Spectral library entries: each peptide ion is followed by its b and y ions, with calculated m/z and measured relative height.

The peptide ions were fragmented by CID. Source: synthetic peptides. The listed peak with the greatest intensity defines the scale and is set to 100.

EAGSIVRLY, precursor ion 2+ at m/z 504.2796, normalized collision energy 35
[182.081] 17 y1+
[201.087] 3 b2+
[258.108] 1 b3+
[295.165] 16 y2+
[332.213] 1 y5++
[345.140] 3 b4+
[357.201] 1 b7++
[404.240] 5 y7++
[413.743] 7 b8++
[439.758] 35 y8++
[451.266] 61 y3+
[458.225] 8 b5+
[550.335] 100 y4+
[557.293] 3 b6+
[663.419] 27 y5+
[713.394] 6 b7+
[750.451] 3 y6+
[807.472] 13 y7+
[826.478] 8 b8+

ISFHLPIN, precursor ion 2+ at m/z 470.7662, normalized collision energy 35
[133.061] 2 y1+
[201.123] 10 b2+
[243.129] 2 b4++
[246.145] 3 y2+
[297.174] 1 y5++
[343.198] 16 y3+
[348.192] 4 b3+
[370.708] 2 y6++
[404.739] 20 b7++
[414.224] 4 y7++
[456.282] 13 y4+
[485.251] 7 b4+
[593.341] 3 y5+
[598.335] 29 b5+
[695.388] 10 b6+
[740.409] 12 y6+
[808.472] 100 b7+
[827.441] 8 y7+

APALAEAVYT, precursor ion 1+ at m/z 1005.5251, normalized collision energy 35
[353.218] 4 b4+
[424.255] 3 b5+
[553.298] 16 b6+
[582.277] 1 y5+
[624.335] 25 b7+
[653.314] 1 y6+
[723.404] 100 b8+
[886.467] 97 b9+

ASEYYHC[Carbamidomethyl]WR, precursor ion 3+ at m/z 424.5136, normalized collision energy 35
[159.076] 6 b2+
[329.648] 1 y4++
[411.179] 3 y5++
[492.711] 11 y6++
[521.229] 2 y3+
[549.211] 11 b8++
[557.232] 100 y7++
[600.748] 47 y8++

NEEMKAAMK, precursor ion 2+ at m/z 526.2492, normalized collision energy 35
[244.093] 32 b2+
[278.153] 11 y2+
[340.185] 5 y6++
[349.190] 13 y3+
[373.135] 26 b3+
[404.706] 11 y7++
[420.228] 42 y4+
[453.196] 5 b8++
[469.228] 29 y8++
[504.176] 21 b4+
[548.323] 18 y5+
[679.363] 55 y6+
[703.308] 8 b6+
[774.345] 16 b7+
[808.406] 100 y7+
[905.386] 26 b8+
[937.448] 3 y8+

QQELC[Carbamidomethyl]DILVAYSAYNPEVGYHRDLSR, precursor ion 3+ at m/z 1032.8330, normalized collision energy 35
[375.235] 5 y3+
[386.167] 1 b3+
[473.746] 1 y7++
[490.262] 2 y4+
[499.251] 3 b4+
[502.257] 5 y8++
[551.791] 7 y9++
[616.313] 2 y10++
[646.363] 1 y5+
[659.282] 2 b5+
[664.839] 18 y11++
[721.860] 18 y12++
[774.309] 2 b6+
[783.422] 1 y6+
[803.392] 15 y13++
[838.911] 13 y14++
[882.427] 37 y15++
[887.393] 2 b7+
[946.485] 2 y7+
[963.958] 51 y16++
[999.477] 100 y17++
[1000.477] 48 b8+
[1003.507] 7 y8+
[1049.011] 52 y18++
[1099.545] 2 b9+
[1102.575] 3 y9+
[1105.553] 71 y19++
[1162.095] 57 y20++
[1170.582] 1 b10+
[1219.609] 41 y21++
[1226.068] 2 b21++
[1231.618] 2 y10+
[1299.624] 60 y22++
[1304.118] 1 b22++
[1328.671] 1 y11+
[1333.646] 2 b11+
[1356.166] 30 y23++
[1418.174] 1 b24++
[1420.678] 47 b12+
[1442.714] 3 y12+
[1461.690] 9 b25++
[1484.717] 2 y25++
[1763.846] 1 y15+

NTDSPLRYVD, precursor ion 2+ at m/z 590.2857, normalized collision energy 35
[216.098] 7 b2+
[233.113] 2 y2+
[331.125] 2 b3+
[396.177] 3 y3+
[418.157] 6 b4+
[474.233] 15 b8++
[515.210] 35 b5+
[523.767] 100 b9++
[533.264] 2 y9++
[552.278] 4 y4+
[628.294] 2 b6+
[762.414] 14 y6+
[784.395] 9 b7+
[849.446] 9 y7+
[947.458] 11 b8+
[964.473] 12 y8+
[1046.526] 2 b9+

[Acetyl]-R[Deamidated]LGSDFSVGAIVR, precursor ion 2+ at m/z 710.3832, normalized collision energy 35
[200.103] 2 b1+
[274.187] 11 y2+
[313.187] 6 b2+
[370.208] 2 b3+
[387.271] 22 y3+
[424.753] 2 y8++
[457.241] 2 b4+
[458.309] 13 y4+
[515.330] 40 y5+
[554.293] 4 y11++
[572.267] 6 b5+
[573.793] 3 b11++
[610.835] 45 y12++
[614.398] 17 y6+
[701.430] 100 y7+
[719.336] 4 b6+
[806.368] 5 b7+
[848.499] 10 y8+
[905.436] 3 b8+
[962.458] 12 b9+
[963.526] 6 y9+
[1033.495] 9 b10+
[1050.558] 6 y10+
[1107.579] 26 y11+
[1146.579] 13 b11+
[1220.663] 36 y12+
[1245.647] 7 b12+

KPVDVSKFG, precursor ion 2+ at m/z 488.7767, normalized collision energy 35
[223.108] 72 y2+
[226.155] 16 b2+
[325.223] 12 b3+
[351.203] 9 y3+
[376.203] 3 y7++
[377.727] 9 b7++
[424.729] 81 y8++
[438.235] 16 y4+
[440.250] 34 b4+
[451.261] 84 b8++
[537.303] 25 y5+
[539.319] 25 b5+
[626.351] 34 b6+
[652.330] 34 y6+
[751.398] 25 y7+
[754.446] 100 b7+
[848.451] 78 y8+

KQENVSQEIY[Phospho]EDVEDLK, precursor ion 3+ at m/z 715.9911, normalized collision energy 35
[257.161] 2 b2+
[260.197] 14 y2+
[300.161] 3 b5++
[302.171] 1 y5++
[343.677] 4 b6++
[359.685] 6 y6++
[375.224] 15 y3+
[386.203] 5 b3+
[407.706] 6 b7++
[424.206] 9 y7++
[472.228] 44 b8++
[500.246] 7 b4+
[504.266] 40 y4+
[528.770] 49 b9++
[545.721] 12 y8++
[599.315] 79 b5+
[602.263] 74 y9++
[603.335] 38 y5+
[650.284] 64 b10++
[666.784] 30 y10++
[686.347] 30 b6+
[730.813] 8 y11++
[772.319] 37 b12++
[774.329] 76 y12++
[814.405] 35 b7+
[821.853] 29 b13++
[823.863] 4 y13++
[847.404] 54 y7+
[880.885] 5 y14++
[886.375] 33 b14++
[943.448] 75 b8+
[945.406] 16 y15++
[1000.430] 71 b16++
[1009.436] 63 y16++
[1056.532] 19 b9+
[1090.434] 100 y8+
[1203.518] 18 y9+
[1299.562] 5 b10+
[1332.561] 4 y10+

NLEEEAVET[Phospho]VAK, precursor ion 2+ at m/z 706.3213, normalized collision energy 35
[218.150] 13 y2+
[228.134] 45 b2+
[317.218] 9 y3+
[357.177] 34 b3+
[363.675] 4 y6++
[399.194] 1 y7++
[463.715] 3 y8++
[486.219] 29 b4+
[498.232] 48 y4+
[528.236] 13 y9++
[592.758] 29 y10++
[615.262] 37 b5+
[627.275] 100 y5+
[649.300] 56 y11++
[686.299] 38 b6+
[726.343] 72 y6+
[785.368] 59 b7+
[797.380] 86 y7+
[914.410] 25 b8+
[926.423] 50 y8+
[1055.466] 73 y9+
[1095.424] 2 b9+
[1184.508] 93 y10+
[1194.493] 10 b10+
[1265.530] 19 b11+